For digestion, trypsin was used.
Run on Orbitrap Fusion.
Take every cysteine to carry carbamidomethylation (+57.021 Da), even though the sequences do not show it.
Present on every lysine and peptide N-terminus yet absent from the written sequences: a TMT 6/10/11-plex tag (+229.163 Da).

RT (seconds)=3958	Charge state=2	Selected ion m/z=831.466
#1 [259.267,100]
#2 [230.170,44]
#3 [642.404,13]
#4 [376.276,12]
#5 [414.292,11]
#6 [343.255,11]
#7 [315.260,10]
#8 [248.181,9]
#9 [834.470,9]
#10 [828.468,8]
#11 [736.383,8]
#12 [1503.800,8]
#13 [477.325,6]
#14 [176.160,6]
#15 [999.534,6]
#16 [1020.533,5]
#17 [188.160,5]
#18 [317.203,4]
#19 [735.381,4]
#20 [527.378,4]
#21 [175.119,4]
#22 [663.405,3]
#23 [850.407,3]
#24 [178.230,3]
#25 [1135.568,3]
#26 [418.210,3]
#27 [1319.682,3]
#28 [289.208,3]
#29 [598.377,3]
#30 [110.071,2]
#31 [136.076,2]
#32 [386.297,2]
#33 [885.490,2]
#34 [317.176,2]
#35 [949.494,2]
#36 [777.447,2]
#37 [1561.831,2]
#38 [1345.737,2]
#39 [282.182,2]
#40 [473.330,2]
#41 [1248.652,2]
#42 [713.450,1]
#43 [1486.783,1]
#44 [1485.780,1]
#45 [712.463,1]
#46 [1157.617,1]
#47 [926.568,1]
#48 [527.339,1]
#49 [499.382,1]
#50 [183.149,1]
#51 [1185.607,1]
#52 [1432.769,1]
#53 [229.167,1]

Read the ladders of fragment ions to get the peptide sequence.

For the precursor at m/z 831.466 in charge state 2+, the neutral mass is 1660.917 Da.

Series: y; read from: C-terminus; start: water plus a proton (19.018):
y1 376.276: +357.258 = K(+229.16)
y2 477.325: +101.049 = T
y3 663.405: +186.080 = W
y4 777.447: +114.042 = N
y5 834.470: +57.023 = G
y6 949.494: +115.024 = D
y7 1020.533: +71.039 = A
y8 1135.568: +115.035 = D
y9 1248.652: +113.084 = L/I
y10 1319.682: +71.030 = A
What remains between the final y ion and the whole peptide (MH+)? 342.24 = L/I with the terminal +229.16

The b series is read from the N-terminus and starts from a proton (1.007):
b1 343.255: +342.248 = L/I with the terminal +229.16
b2 414.292: +71.037 = A
b3 527.378: +113.086 = L/I
b4 642.404: +115.026 = D
b 828.468: +186.064 = possibly W, or A + D, or E + G (order not shown)
b 885.490: +57.022 = G
b 999.534: +114.044 = N
b 1185.607: +186.073 = W
From the end of the b ladder to the whole peptide (MH+, less water): 458.31 = possibly K(+229.16) + T (order not shown)

The match is IALDADGNWTK (calculated mass 1660.919 Da). Caveat: nothing in these steps tells L from I.

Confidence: confident
Interpreted peaks:
- y1, 376.276
- y2, 477.325
- y3, 663.405
- y4, 777.447
- y5, 834.470
- y6, 949.494
- y7, 1020.533
- y8, 1135.568
- y9, 1248.652
- y10, 1319.682
- b1, 343.255
- b2, 414.292
- b3, 527.378
- b4, 642.404
- b6, 828.468
- b7, 885.490
- b8, 999.534
- b9, 1185.607
- a1, 315.260
- a2, 386.297
- a3, 499.382
- a9, 1157.617
- cleaved tag, 230.170